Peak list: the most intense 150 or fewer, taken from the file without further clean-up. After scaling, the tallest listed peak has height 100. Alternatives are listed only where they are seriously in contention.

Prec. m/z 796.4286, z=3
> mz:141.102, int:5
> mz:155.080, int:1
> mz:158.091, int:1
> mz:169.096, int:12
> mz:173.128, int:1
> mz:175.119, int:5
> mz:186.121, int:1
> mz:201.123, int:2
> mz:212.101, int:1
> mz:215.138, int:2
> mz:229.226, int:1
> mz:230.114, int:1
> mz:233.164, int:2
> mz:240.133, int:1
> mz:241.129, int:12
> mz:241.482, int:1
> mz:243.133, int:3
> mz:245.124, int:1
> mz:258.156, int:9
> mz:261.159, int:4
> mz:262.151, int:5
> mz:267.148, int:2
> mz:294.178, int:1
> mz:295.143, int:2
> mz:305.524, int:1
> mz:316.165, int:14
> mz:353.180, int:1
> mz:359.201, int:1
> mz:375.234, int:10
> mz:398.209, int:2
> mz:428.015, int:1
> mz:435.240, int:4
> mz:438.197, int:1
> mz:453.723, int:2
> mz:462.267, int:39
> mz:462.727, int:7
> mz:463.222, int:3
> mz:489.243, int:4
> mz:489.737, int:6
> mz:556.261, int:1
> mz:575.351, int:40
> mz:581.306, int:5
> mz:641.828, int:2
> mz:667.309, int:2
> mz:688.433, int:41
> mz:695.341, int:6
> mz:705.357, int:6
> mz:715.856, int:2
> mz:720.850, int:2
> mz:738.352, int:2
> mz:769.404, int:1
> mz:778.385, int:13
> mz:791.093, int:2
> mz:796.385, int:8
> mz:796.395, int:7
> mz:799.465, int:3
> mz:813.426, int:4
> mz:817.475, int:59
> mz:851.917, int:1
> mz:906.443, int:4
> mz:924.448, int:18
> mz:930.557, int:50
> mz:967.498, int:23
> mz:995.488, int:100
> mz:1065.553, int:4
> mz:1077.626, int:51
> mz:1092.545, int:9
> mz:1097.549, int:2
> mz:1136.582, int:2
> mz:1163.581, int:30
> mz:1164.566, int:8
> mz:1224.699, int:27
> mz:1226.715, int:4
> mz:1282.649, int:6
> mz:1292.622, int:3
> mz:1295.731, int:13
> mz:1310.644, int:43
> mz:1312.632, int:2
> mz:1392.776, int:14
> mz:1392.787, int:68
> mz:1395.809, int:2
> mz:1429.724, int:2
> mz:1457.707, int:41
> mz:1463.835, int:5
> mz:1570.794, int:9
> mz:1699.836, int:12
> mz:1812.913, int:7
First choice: TRPPENTQAPAFFLELLSLSR
How sure: firm
Modified residues: none | Formula: C108H171N29O32 | Monoisotopic mass: 2386.2645 Da | Bond coverage: 16 of 20 | Species: Homo sapiens | Peptide ends: one end was not made by the enzyme | Residues whose order the peaks leave open: T1-R2, P3-E5, T7-Q8
What each peak is:
int(AP-CO): 141.102
y1-NH3: 158.091
int(AP): 169.096
int(LS-CO): 173.128
y1: 175.119
int(LS): 201.123
int(TQ-H2O): 212.101
int(LE-CO): 215.138
int(TQ): 230.114
int(FL-CO): 233.164
int(APA): 240.133
b2-NH3: 241.129
int(LE): 243.133
y2-NH3: 245.124
b2: 258.156
int(FL): 261.159
y2: 262.151
int(FF-CO): 267.148
int(FF): 295.143
int(PAF): 316.165
y3: 375.234
b4-NH3: 435.240
int(PPEN): 438.197
b8-H2O(2+): 453.723
y4: 462.267
b8(2+): 462.727
b9-H2O(2+): 489.243
b9-NH3(2+): 489.737
y5: 575.351
b5: 581.306
y6: 688.433
b6: 695.341
int(PAFFLE): 705.357
b13-NH3(2+): 720.850
b7-H2O: 778.385
y7-H2O: 799.465
y7: 817.475
b8-H2O: 906.443
b8: 924.448
y8: 930.557
a9: 967.498
b9: 995.488
y19(2+): 1065.553
y9: 1077.626
b10: 1092.545
b11: 1163.581
y10: 1224.699
a12: 1282.649
b12-H2O: 1292.622
y11: 1295.731
b12: 1310.644
y12: 1392.787
a13: 1429.724
b13: 1457.707
y13: 1463.835
b14: 1570.794
b15: 1699.836
b16: 1812.913

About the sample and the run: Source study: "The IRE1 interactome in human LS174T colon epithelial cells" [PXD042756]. This sample is of Homo sapiens origin. The sample: strain: LS174T; material: colon epithelial cell line. Enzyme used for proteolysis: trypsin. The data come from Q Exactive. Charge deconvolution was applied to those fragments whose charge was readable.